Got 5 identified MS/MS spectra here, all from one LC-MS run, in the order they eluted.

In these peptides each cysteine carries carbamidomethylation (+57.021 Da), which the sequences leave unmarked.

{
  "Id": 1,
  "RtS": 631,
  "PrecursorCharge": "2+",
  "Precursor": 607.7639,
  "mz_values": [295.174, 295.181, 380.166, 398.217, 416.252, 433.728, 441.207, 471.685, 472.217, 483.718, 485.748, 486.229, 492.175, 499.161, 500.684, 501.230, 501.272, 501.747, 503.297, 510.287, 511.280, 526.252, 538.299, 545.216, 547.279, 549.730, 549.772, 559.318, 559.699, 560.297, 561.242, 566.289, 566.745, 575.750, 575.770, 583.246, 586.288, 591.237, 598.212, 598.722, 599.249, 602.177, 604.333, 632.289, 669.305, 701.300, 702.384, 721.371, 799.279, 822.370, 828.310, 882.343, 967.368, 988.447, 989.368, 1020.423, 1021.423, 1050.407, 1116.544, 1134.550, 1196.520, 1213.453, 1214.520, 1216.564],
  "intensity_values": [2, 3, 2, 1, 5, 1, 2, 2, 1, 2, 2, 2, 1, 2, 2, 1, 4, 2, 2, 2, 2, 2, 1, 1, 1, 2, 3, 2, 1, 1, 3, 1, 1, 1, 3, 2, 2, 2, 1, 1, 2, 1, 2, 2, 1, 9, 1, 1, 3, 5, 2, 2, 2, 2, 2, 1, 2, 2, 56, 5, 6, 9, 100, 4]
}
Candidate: KPS[+79.9663]PAAS[+79.9663]PATK (confidence 0.90)
Mass error: -1.0 ppm
Backbone bonds with an ion: 6 of 10
Labelled peaks: 416.252 is y4 | 583.246 is y5 | 822.370 is y8 | 989.368 is y9 | 561.242 is b5 | 632.289 is b6 | 799.279 is b7 | 967.368 is b9 | 988.447 is y10-H3PO4 | 295.174 is b3-H3PO4 | 701.300 is b7-H3PO4 | 1050.407 is b10-H2O | 599.249 is precursor-NH3++ | 1214.520 is precursor

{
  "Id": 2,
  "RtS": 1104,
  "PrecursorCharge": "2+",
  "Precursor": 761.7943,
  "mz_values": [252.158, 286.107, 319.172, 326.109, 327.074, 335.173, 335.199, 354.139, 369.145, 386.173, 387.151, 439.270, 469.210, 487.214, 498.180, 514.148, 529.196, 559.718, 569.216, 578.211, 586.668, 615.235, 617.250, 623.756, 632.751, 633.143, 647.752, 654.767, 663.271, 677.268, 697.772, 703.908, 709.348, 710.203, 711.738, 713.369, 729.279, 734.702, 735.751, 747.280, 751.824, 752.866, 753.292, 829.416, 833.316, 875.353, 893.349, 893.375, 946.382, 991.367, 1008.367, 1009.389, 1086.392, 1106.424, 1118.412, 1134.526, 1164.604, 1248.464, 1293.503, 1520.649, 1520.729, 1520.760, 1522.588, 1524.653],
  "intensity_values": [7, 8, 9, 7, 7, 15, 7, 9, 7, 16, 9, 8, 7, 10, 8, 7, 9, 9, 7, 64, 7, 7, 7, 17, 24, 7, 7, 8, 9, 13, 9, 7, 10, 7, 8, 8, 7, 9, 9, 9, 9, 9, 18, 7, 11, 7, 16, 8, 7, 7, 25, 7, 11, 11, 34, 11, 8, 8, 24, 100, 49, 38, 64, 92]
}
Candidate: EEQQDDTVY[+79.9663]MGK (confidence 0.99)
Mass error: +3.0 ppm
Backbone bonds with an ion: 7 of 11
Labelled peaks: 335.173 is y3 | 578.211 is y4 | 677.268 is y5 | 893.349 is y7 | 1008.367 is y8 | 632.751 is y10++ | 387.151 is b3 | 875.353 is y7-H2O | 991.367 is y8-NH3 | 1118.412 is y9-H2O | 559.718 is y9-H2O++ | 623.756 is y10-H2O++ | 369.145 is b3-H2O | 498.180 is b4-NH3 | 753.292 is precursor-NH3++

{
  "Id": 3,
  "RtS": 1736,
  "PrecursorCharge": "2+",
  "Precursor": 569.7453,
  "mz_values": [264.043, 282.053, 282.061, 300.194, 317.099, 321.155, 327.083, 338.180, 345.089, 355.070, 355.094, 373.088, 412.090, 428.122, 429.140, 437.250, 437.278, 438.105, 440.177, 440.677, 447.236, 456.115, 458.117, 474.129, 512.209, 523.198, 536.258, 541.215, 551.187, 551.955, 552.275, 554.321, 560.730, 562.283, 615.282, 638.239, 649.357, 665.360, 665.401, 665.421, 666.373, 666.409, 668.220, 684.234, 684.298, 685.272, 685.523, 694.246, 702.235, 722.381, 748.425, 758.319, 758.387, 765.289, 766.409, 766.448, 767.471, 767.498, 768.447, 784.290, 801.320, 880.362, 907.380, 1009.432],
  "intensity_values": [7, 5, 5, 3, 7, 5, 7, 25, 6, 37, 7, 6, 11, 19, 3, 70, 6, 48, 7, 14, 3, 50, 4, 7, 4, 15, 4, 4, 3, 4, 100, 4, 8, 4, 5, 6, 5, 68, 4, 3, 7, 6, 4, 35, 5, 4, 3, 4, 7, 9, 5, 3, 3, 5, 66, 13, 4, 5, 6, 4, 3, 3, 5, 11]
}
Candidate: EY[+79.9663]TLDVYR (confidence 0.99)
Mass error: +1.5 ppm
Backbone bonds with an ion: 6 of 7
Labelled peaks: 338.180 is y2 | 437.250 is y3 | 552.275 is y4 | 665.360 is y5 | 766.409 is y6 | 1009.432 is y7 | 474.129 is b3 | 702.235 is b5 | 321.155 is y2-NH3 | 355.070 is b2-H2O | 456.115 is b3-H2O | 684.234 is b5-H2O | 345.089 is a2 | 560.730 is precursor-H2O++

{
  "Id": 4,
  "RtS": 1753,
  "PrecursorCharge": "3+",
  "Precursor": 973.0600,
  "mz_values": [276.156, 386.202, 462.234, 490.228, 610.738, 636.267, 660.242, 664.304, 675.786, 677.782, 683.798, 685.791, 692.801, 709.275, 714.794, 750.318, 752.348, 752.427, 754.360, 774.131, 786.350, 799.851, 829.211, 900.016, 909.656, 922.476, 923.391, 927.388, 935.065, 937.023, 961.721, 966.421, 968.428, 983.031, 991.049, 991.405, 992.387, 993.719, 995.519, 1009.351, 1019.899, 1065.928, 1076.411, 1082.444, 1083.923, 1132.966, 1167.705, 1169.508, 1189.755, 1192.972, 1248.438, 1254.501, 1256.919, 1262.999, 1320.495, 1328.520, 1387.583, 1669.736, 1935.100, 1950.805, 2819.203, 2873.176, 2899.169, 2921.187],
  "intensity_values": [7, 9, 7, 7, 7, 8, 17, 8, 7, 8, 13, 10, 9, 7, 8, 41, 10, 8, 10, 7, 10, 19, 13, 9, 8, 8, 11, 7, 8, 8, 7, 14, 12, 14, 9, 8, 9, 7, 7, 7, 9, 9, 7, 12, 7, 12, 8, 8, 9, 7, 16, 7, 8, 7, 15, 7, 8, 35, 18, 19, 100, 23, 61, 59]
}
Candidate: FVENGCHDNPTLDVAS[+79.9663]DSQSEMQEK (confidence 0.85)
Mass error: +0.1 ppm
Backbone bonds with an ion: 11 of 24
Labelled peaks: 276.156 is y2 | 664.304 is y5 | 966.421 is y8 | 1248.438 is y10 | 660.242 is y11++ | 490.228 is b4 | 636.267 is b11++ | 692.801 is b12++ | 750.318 is b13++ | 799.851 is b14++ | 1669.736 is b15 | 1019.899 is b18++ | 1083.923 is b19++ | 386.202 is y3-H2O | 1262.999 is y22-NH3++ | 1254.501 is b11-NH3 | 683.798 is b12-H2O++ | 927.388 is b17-H3PO4++ | 462.234 is a4

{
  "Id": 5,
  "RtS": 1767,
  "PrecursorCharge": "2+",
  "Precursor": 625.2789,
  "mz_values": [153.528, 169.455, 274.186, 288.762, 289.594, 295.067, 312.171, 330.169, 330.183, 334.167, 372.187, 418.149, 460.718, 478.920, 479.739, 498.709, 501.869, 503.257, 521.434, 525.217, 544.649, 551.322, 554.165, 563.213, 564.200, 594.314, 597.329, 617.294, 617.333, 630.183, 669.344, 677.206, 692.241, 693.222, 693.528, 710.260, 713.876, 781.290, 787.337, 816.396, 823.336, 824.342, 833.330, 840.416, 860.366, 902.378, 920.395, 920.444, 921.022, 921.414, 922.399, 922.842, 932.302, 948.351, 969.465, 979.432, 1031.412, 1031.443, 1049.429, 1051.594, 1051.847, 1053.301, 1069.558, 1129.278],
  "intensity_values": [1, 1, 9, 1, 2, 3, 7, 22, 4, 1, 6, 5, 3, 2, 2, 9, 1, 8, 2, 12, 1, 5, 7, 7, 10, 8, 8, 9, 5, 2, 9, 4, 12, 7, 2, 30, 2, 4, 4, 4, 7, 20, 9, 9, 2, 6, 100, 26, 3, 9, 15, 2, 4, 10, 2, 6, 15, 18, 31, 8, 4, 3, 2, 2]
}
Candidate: TVEPLEYY[+79.9663]R (confidence 0.95)
Mass error: +0.4 ppm
Backbone bonds with an ion: 6 of 8
Labelled peaks: 418.149 is y2 | 710.260 is y4 | 823.336 is y5 | 920.395 is y6 | 1049.429 is y7 | 525.217 is y7++ | 330.169 is b3 | 669.344 is b6 | 692.241 is y4-H2O | 693.222 is y4-NH3 | 902.378 is y6-H2O | 1031.412 is y7-H2O

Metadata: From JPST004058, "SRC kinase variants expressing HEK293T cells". This sample is of Homo sapiens origin. Peptides were produced with trypsin as the protease.